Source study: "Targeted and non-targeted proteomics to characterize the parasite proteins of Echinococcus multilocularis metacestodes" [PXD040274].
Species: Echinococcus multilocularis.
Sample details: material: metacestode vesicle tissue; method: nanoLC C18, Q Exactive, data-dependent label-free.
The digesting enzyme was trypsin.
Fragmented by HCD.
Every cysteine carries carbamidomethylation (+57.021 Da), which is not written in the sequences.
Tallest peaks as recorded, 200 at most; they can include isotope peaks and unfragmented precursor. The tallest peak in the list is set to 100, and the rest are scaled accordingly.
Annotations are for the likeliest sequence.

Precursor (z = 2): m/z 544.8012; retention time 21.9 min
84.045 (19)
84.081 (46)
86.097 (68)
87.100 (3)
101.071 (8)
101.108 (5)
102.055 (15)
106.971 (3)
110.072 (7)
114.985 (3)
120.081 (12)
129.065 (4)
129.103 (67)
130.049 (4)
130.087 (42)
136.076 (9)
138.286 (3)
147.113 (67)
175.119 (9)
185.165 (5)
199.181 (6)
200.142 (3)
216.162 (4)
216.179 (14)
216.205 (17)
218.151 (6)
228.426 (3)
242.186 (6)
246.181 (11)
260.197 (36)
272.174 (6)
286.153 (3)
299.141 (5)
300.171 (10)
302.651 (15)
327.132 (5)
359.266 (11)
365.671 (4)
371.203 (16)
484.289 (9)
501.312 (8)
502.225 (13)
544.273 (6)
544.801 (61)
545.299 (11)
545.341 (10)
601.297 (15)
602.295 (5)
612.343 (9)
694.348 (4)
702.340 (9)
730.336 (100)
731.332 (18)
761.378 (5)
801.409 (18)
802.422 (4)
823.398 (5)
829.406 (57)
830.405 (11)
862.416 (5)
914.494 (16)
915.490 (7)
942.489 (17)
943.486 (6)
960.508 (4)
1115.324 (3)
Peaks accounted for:
147.113,y1 +K
260.197,y2 +L
359.266,y3 +V
130.049,b1 +[Acetyl]-S
286.153,b2 +R
502.225,b4 +SE
601.297,b5 +V
730.336,b6 +E
365.671,b6++
829.406,b7 +V
942.489,b8 +L
129.103,y1-H2O
130.087,y1-NH3
242.186,y2-H2O
102.055,a1
702.340,a6
801.409,a7
914.494,a8
544.801,precursor++
84.045,Imm-E-H2O
84.081,Imm-K-NH3
86.097,Imm-L/I
101.108,Imm-K
87.100,Imm-L/I isotope
545.299,precursor++ isotope
602.295,b5 isotope
830.405,b7 isotope
915.490,a8 isotope
943.486,b8 isotope
Candidates, best first:
- [Acetyl]-SRSEVEVLK	0.99
PTMs: acetylation on the N-terminus
Elemental formula: C46H81N13O17
Mass error: +0.5 ppm
Explained intensity: 73%
Cleavages seen: 7 of 8
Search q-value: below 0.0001
From protein: Tegumental protein (EmuJ_000372400, A0A068XW45)
Position in protein: 2-10
Species: Echinococcus multilocularis
Probably mixed in: RVDIQPTEDFKER (3+), giving y1 175.119, b3 371.203, b4 484.289, b5 612.343, y5 694.348, y6 823.398